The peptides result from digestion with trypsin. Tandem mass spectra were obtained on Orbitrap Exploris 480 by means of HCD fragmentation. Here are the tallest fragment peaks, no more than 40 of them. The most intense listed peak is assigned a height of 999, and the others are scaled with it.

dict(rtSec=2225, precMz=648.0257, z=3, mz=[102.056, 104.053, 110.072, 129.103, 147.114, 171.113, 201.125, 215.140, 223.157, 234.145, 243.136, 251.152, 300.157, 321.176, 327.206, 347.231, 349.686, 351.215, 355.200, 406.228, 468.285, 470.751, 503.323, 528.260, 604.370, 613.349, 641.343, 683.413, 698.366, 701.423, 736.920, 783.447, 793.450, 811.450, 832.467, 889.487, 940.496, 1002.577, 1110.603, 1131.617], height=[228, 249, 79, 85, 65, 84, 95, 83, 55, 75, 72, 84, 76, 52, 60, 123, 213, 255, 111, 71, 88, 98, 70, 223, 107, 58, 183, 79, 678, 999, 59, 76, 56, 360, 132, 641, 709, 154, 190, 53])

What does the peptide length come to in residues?
18 residues long.

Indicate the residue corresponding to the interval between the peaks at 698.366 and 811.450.
It works out to 113.084, which fits leucine or isoleucine (L/I) (residue mass 113.084).

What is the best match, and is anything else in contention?
- HIYNIGLELGMPTGVLSK [99%]

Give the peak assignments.
* 102.056 = immonium E
* 104.053 = immonium M
* 110.072 = immonium H
* 129.103 = y1-H2O+
* 147.114 = y1+
* 171.113 = internal-IG
* 201.125 = internal-LS
* 215.140 = y4-NH3++
* 223.157 = a2+
* 234.145 = y2+
* 243.136 = internal-LE
* 251.152 = b2+
* 300.157 = internal-GLE
* 321.176 = b5++
* 347.231 = y3+
* 349.686 = b6++
* 351.215 = y7++
* 355.200 = internal-PTGV
* 406.228 = b7++
* 468.285 = internal-PTGVL
* 470.751 = b8++
* 503.323 = y5+
* 528.260 = b4+
* 604.370 = y6+
* 613.349 = a5+
* 641.343 = b5+
* 683.413 = y7-H2O+
* 698.366 = b6+
* 701.423 = y7+
* 811.450 = b7+
* 832.467 = y8+
* 889.487 = y9+
* 940.496 = b8+
* 1002.577 = y10+
* 1110.603 = b10+
* 1131.617 = y11+

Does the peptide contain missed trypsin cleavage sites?
Zero missed sites.

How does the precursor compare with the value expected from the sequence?
Compared with the calculated m/z (648.0204), the error amounts to +8.2 ppm.

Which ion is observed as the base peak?
The peak at m/z 701.423 is y7+: the last 7 residues (PTGVLSK), charge 1+.

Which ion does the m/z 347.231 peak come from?
That's y3+ at m/z 347.231, in other words the last 3 residues (LSK), charge 1+.